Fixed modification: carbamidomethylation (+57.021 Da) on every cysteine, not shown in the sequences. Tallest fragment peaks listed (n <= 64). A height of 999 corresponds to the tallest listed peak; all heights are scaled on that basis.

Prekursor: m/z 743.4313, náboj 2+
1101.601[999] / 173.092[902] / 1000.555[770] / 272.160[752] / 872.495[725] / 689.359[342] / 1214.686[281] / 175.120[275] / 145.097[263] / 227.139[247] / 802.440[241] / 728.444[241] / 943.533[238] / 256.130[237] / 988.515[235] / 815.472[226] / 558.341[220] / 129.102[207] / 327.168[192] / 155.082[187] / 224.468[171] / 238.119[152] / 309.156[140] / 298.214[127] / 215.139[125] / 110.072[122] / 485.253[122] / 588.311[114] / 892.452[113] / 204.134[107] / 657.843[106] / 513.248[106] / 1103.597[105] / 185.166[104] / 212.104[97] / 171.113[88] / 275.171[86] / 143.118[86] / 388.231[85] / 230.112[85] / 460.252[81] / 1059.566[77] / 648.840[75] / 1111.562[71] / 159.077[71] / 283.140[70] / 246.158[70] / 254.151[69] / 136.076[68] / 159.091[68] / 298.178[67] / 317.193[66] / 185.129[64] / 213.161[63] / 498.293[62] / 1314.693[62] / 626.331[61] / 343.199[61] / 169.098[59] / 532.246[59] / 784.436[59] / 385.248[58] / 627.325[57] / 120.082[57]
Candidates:
- TAVITGAGSGIGLAAAR	probable
PTMs: none | Monoisotopic mass: 1484.8311 Da | Precursor error: +11.4 ppm | Explained intensity: 63% | Source protein: 3-oxoacyl-ACP reductase (OGH68_06720, A0ABY6I2Y5) | Neutral mass: 1484.848 Da | Order taken from the database: T1-A2, G10-I11, G12-L13
Annotation: internal AV-CO 143.118; a2 145.097; b2-H2O 155.082; internal TG 159.077; internal AV 171.113; b2 173.092; y1 175.120; internal LA 185.129; internal VI-CO 185.166; internal TGA-H2O 212.104; internal VI 213.161; internal IT 215.139; internal TGA 230.112; y2 246.158; b3-H2O 254.151; b3 272.160; y3 317.193; internal ITGA 343.199; b4 385.248; y4 388.231; y6 558.341; y8 728.444; y9 815.472; y10 872.495; y11 943.533; y12 1000.555; y13 1101.601; y14 1214.686

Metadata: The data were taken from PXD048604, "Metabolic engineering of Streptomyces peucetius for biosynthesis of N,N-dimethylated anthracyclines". This one is from Streptomyces peucetius subsp. caesius. Proteolysis: trypsin. The instrument in this experiment was Q Exactive HF; ions were fragmented by HCD.